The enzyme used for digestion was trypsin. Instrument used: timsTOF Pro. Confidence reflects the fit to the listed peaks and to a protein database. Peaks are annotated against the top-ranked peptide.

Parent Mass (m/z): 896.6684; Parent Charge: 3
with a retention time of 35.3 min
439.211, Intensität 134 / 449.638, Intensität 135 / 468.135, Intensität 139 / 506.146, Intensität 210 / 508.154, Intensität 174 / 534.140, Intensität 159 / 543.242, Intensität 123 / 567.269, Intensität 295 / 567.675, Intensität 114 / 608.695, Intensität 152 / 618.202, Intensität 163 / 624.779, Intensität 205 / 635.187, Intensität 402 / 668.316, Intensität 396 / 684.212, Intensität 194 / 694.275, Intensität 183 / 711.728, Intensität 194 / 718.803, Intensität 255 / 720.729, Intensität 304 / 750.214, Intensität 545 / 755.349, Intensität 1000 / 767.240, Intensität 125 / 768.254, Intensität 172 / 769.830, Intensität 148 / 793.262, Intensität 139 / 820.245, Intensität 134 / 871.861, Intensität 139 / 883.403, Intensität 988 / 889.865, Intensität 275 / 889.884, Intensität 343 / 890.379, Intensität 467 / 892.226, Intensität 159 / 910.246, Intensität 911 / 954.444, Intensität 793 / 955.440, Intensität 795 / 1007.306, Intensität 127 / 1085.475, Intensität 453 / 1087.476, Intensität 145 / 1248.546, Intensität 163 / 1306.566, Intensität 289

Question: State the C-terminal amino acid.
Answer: The residue is lysine (K).

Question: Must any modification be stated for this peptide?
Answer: Yes, the following: carbamidomethylation on C3 and carbamidomethylation on C7.

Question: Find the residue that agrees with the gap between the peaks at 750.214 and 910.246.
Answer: They sit 160.032 apart, and that matches cysteine (C) with carbamidomethylation (residue mass 160.031).

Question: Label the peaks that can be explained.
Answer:
439.211	y3 +YEK
567.269	y4 +Q
668.316	y5 +T
755.349	y6 +S
883.403	y7 +Q
954.444	y8 +A
1085.475	y9 +M
543.242	y9(2+)
1248.546	y10 +Y
624.779	y10(2+)
718.803	y12(2+) +MG
889.884	y16(2+)
506.146	b4
635.187	b5 +E
750.214	b6 +D
910.246	b7 +C[+57.0215]
1007.306	b8 +P
892.226	b7-H2O
534.140	int. C[+57.0215]EED
890.379	y16(2+) 13C
955.440	y8 13C

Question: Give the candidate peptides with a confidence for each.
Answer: DTC[+57.0215]EEDC[+57.0215]PGSTMGYMAQSTQYEK - 99%

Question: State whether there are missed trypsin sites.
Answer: No, none.

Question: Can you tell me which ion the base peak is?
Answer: Ion: y6. m/z: 755.349. Corresponds to the last 6 residues (STQYEK), charge 1+.